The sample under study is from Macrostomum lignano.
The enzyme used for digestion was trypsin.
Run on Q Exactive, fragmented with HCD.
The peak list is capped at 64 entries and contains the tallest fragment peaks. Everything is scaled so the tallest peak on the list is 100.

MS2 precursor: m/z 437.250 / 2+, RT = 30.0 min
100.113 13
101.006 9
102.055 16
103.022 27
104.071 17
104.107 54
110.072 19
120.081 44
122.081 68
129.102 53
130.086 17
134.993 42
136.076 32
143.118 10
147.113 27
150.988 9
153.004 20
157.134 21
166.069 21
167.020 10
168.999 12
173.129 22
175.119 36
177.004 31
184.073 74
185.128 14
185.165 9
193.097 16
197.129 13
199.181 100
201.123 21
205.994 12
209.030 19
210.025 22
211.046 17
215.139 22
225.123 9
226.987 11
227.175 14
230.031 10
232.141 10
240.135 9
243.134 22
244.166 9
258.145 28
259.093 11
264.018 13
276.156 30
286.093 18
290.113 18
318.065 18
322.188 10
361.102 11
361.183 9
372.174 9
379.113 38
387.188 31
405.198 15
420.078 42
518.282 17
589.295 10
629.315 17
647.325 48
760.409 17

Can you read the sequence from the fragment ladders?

Taking the precursor at m/z 437.250 with its charge of 2+, we get a neutral mass of 872.485 Da.

y ions in order from the C-terminus, measured from water plus a proton (19.018):
y1 147.113: +128.095 = K
y2 276.156: +129.043 = E
y3 405.198: +129.042 = E
y4 518.282: +113.084 = L/I
y5 647.325: +129.043 = E
y6 760.409: +113.084 = L/I
Difference between MH+ and the last y ion: 113.08 = L/I

Matched peptide: LIEIEEK. Calculated mass: 872.485 Da. Telling L from I takes more than these masses.

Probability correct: 99%
Interpreted peaks:
147.113	y1
276.156	y2
405.198	y3
518.282	y4
647.325	y5
760.409	y6
227.175	b2
129.102	y1-H2O
130.086	y1-NH3
258.145	y2-H2O
387.188	y3-H2O
629.315	y5-H2O
199.181	a2
372.174	int(EIE)
102.055	E immonium